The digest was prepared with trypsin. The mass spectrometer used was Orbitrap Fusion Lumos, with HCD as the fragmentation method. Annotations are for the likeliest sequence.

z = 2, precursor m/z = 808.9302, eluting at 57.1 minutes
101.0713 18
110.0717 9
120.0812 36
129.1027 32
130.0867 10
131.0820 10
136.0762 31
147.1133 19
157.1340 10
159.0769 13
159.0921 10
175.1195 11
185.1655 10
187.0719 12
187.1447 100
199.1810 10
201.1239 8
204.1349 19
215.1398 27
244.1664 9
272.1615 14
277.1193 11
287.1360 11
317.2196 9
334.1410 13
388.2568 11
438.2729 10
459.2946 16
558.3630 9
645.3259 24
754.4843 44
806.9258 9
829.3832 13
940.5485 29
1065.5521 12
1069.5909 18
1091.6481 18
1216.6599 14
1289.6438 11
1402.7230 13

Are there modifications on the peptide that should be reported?
Nope.

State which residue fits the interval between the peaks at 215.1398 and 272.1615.
Between the peaks lies a gap of 57.0217, matching glycine (G), for which the residue mass is 57.0215.

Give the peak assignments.
mz,ion
147.1133,y1 +K
204.1349,y2 +G
317.2196,y3 +I
388.2568,y4 +A
459.2946,y5 +A
558.3630,y6 +V
754.4843,y8 +PV
940.5485,y10 +GE
1069.5909,y11 +E
1216.6599,y12 +F
1402.7230,y14 +GE
215.1398,b2 +TI
272.1615,b3 +G
129.1027,y1-18
130.0867,y1-17
187.1447,a2
244.1664,a3
159.0769,internal GE-28
187.0719,internal GE
277.1193,internal EF
334.1410,internal GEF
438.2729,internal PVVAA
120.0812,Imm-F

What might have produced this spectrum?
1) TIGEFEGEPVVAAIGK (confidence 99%)

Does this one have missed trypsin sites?
There are none.